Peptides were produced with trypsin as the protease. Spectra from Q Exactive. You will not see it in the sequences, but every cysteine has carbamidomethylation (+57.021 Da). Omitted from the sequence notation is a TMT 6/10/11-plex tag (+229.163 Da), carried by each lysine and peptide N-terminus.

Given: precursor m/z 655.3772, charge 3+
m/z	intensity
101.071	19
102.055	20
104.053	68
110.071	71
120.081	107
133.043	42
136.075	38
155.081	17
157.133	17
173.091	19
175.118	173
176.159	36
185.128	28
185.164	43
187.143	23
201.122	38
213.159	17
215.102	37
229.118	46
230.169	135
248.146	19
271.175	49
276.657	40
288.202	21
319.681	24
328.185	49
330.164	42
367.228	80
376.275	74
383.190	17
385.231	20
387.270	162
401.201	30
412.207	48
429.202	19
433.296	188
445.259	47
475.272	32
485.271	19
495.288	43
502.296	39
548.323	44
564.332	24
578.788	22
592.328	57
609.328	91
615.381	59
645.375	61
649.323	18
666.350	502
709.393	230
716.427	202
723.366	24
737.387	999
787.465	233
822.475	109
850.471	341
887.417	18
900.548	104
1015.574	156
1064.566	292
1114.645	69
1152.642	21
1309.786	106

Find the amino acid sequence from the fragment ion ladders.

Precursor (3+) at m/z 655.3772: neutral mass 1963.110 Da.

The y ladder begins at 19.018 (water plus a proton) and is read from the C-terminus:
y1 175.118: +156.100 = R
y2 288.202: +113.084 = L/I
y3 387.270: +99.068 = V
y4 502.296: +115.026 = D
y5 615.381: +113.085 = L/I
y6 716.427: +101.046 = T
y7 787.465: +71.038 = A
y8 900.548: +113.083 = L/I
y9 1015.574: +115.026 = D
y10 1114.645: +99.071 = V
From the last y ion to the whole peptide (MH+): 849.47 = a stretch of undetermined residues

In the b series, reading runs from the N-terminus and begins at a proton (1.007):
b1 367.228: +366.221 = H with the terminal +229.16
b2 495.288: +128.060 = Q
b ion 609.328: +114.040 = possibly N, or G + G
b ion 666.350: +57.022 = G
b ion 737.387: +71.037 = A
b ion 850.471: +113.084 = L/I
b ion 1064.566: +214.095 = maybe D + V; order not shown

Sequence with mass gaps: HQ<114.040>GALVDLATLDVLR. Any L could be I.

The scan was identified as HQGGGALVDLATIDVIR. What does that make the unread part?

GG weighs 114.043, for the gap of 114.040.
Its calculated mass is 1963.105 Da, and the precursor gives 1963.110.

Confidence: 99%
Peaks accounted for:
175.118,y_1 +R
288.202,y_2 +I
387.270,y_3 +V
502.296,y_4 +D
615.381,y_5 +I
716.427,y_6 +T
787.465,y_7 +A
900.548,y_8 +L
1015.574,y_9 +D
1114.645,y_10 +V
367.228,b_1 +H
495.288,b_2 +Q
248.146,b_2++
276.657,b_3++ +G
609.328,b_4 +G
666.350,b_5 +G
737.387,b_6 +A
850.471,b_7 +L
475.272,b_8++ +V
1064.566,b_9 +D
271.175,y_2-NH3
485.271,y_4-NH3
385.231,y_7-H2O++
649.323,b_5-NH3
709.393,a_6
822.475,a_7
155.081,internal AT-H2O
157.133,internal AL-CO
173.091,internal AT
185.128,internal AL
185.164,internal LV-CO
201.122,internal DL-CO
213.159,internal LV
215.102,internal VD
229.118,internal DL
328.185,internal LVD
330.164,internal TID
401.201,internal DLAT
101.071,imm(Q)
110.071,imm(H)
230.169,cleaved tag